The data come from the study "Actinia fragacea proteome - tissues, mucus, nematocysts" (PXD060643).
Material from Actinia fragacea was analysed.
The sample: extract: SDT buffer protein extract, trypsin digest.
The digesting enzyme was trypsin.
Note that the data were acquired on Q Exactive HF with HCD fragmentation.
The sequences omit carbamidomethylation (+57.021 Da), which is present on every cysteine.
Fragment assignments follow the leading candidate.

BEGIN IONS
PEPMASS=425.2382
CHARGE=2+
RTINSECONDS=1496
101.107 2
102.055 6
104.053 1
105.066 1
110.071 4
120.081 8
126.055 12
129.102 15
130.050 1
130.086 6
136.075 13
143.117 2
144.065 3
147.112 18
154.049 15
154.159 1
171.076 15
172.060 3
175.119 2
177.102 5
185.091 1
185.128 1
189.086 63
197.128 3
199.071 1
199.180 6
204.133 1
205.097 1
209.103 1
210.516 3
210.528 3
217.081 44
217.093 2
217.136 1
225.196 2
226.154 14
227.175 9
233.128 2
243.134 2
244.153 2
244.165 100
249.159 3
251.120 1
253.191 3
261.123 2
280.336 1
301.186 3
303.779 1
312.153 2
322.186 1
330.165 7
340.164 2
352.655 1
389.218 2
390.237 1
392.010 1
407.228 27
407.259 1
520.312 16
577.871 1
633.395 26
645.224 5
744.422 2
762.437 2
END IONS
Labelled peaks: 147.112 y1, 244.165 y2, 407.228 y3, 520.312 y4, 633.395 y5, 762.437 y6, 217.081 b2, 330.165 b3, 129.102 y1-H2O, 130.086 y1-NH3, 226.154 y2-H2O, 389.218 y3-H2O, 744.422 y6-H2O, 199.071 b2-H2O, 312.153 b3-H2O, 189.086 a2, 199.180 IL-CO internal, 227.175 IL internal, 233.128 YP-CO internal, 243.134 EI internal, 261.123 YP internal, 390.237 ILY internal, 101.107 imm. K, 102.055 imm. E, 136.075 imm. Y
Matches:
1. SEILYPK (prob. 0.99)
Formula: C40H64N8O12; Bonds covered: 6 of 6; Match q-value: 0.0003; Precursor neutral mass: 848.462 Da; Residues the ladder does not order: none